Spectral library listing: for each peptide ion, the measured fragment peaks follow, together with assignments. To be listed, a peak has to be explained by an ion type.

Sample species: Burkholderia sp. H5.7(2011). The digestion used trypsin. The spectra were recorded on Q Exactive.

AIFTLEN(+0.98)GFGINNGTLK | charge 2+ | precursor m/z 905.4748
[129.1019,11] y1-H2O
[147.1123,21] y1
[157.1328,44] a2
[185.1275,54] b2
[187.1431,12] internal TL-CO
[215.1381,31] internal TL
[221.1272,20] internal FT-CO
[231.1123,23] internal FT-H2O
[243.1351,6] internal LE
[249.1221,42] internal FT
[332.1955,23] b3
[415.2303,78] b4-H2O
[433.2458,39] b4
[528.3128,9] b5-H2O
[532.3094,11] y5
[646.3500,54] y6
[816.4520,58] y8
[963.5190,36] y9
[1020.5462,67] y10
[1118.5353,9] y11-NH3
[1135.5703,100] y11
[1246.6016,41] y12-H2O
[1264.6173,75] y12
[1377.6736,24] y13
[1478.7543,22] y14
Assignment confidence: confident, 99%

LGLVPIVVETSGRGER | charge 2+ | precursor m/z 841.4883
[171.1133,6] b2
[175.1194,21] y1
[183.1501,6] internal PI-CO
[197.1288,2] internal VP
[211.1448,5] internal PI
[270.1822,3] internal GLV
[284.1971,47] b3
[310.2139,5] internal LVP
[355.2708,17] a4
[383.2656,7] b4
[480.3174,2] b5
[593.4088,2] b6
[641.8427,11] y12-NH3++
[650.3557,100] y12++
[699.8897,12] y13++
[756.4308,6] y14++
[762.3915,9] y7
[832.4830,21] prec-H2O++
[874.4021,6] y8-NH3
[891.4331,6] y8
[973.4712,7] y9-NH3
[990.4932,9] y9
[1072.5468,5] y10-NH3
[1089.5674,7] y10
[1202.6436,3] y11
[1281.6964,4] y12-H2O
[1282.6802,29] y12-NH3
[1299.7079,44] y12
[1507.8599,8] b15
Assignment confidence: confident, 99%

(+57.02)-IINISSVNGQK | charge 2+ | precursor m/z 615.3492
[86.0971,17] immonium L/I
[101.0717,2] immonium Q
[129.1026,8] y1-H2O
[130.0862,2] y1-NH3
[143.1182,100] a1
[147.1131,3] y1
[171.1133,1] b1
[200.1399,5] internal IN-CO
[228.1345,5] internal IN
[256.2023,54] a2
[258.1456,1] y2-NH3
[275.1727,2] y2
[284.1970,10] b2
[315.1684,3] y3-NH3
[332.1929,6] y3
[398.2401,13] b3
[429.2067,3] y4-NH3
[446.2374,10] y4
[545.3093,3] y5
[632.3383,7] y6
[701.3611,1] y7-H2O
[702.3473,2] y7-NH3
[719.3698,23] y7
[832.4536,8] y8
[928.4837,2] y9-H2O
[929.4699,7] y9-NH3
[946.4964,35] y9
[1042.5515,2] y10-NH3
[1059.5846,8] y10
Assignment confidence: probable, 85%